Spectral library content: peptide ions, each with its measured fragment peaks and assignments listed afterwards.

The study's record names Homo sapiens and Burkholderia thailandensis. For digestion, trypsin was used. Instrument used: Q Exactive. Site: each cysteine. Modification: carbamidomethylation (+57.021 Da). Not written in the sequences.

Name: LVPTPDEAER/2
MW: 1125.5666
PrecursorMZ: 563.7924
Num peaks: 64
110.072 29
116.071 17
120.081 74
129.066 27
129.102 90
130.087 35
132.081 21
136.076 46
143.082 55
147.113 83
153.102 17
171.077 70
171.113 410 int PT-CO
173.129 38
175.119 82 y1+
178.054 17
181.097 19 int PT-H2O
183.113 18
185.165 374 a2+
188.103 119
198.088 76
199.108 450 int PT
201.087 23 int EA
201.124 30
202.107 21
213.087 19 int PD
213.160 114 b2+
216.097 111
230.113 18
244.108 16
269.160 40
270.145 30
274.122 17
297.155 50
310.176 65
315.167 21
358.664 428 y6++
375.196 37 y3+
404.159 49
409.189 58 y7++
409.245 30
414.180 36
448.710 35 y8-H2O++
457.714 239 y8++
459.267 19
503.229 58
504.241 150 y4+
532.268 32
555.273 24 parent-NH3++
583.291 45
588.309 22
619.270 70 y5+
694.324 23
699.301 18 y6-NH3+
711.350 35
716.321 999 y6+
812.396 249
817.370 91 y7+
827.355 73
865.415 26
896.409 28 y8-H2O+
911.467 145
914.422 488 y8+
1022.495 27
Estimated probability: 0.99

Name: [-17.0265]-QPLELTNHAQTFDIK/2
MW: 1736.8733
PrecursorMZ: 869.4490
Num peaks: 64
110.072 49 Imm-H
120.081 90 Imm-F
129.102 378 y1-H2O+
130.086 292 y1-NH3+
147.113 625 y1+
181.097 80 a2+
200.103 53 int AQ
209.092 87 b2+
213.160 48
215.139 58 int LT
242.186 118 y2-H2O+
243.134 509 int LE
247.130 53
260.197 999 y2+
294.181 241 a3+
322.175 99 b3+
356.220 63 int LEL
364.150 96 int TFD
375.223 226 y3+
423.223 157 a4+
451.218 571 b4+
522.294 135 y4+
564.303 132 b5+
587.785 82
623.346 200 y5+
644.336 154 y11++
647.339 86 b6-H2O+
665.349 146 b6+
700.345 73 y12-NH3++
708.861 64 y12++
734.376 64 y6-NH3+
740.889 101
751.400 131 y6+
765.402 58 y13++
814.350 61
822.436 276 y7+
851.928 56
860.439 153 parent-H2O++
860.938 397 parent-NH3++
888.449 92
915.392 95
916.456 207 b8+
959.492 266 y8+
987.489 148 b9+
1028.480 132
1039.487 47
1073.537 200 y9+
1115.549 236 b10+
1157.556 74 y10-NH3+
1158.541 46
1174.585 340 y10+
1216.607 73 b11+
1217.595 50
1270.632 49 y11-NH3+
1287.674 91 y11+
1345.647 46 b12-H2O+
1346.643 47 b12-NH3+
1363.665 58 b12+
1460.669 52 b13-H2O+
1461.688 76
1462.663 60
1478.691 604 b13+
1480.680 45
1591.772 101 b14+
Estimated probability: 0.99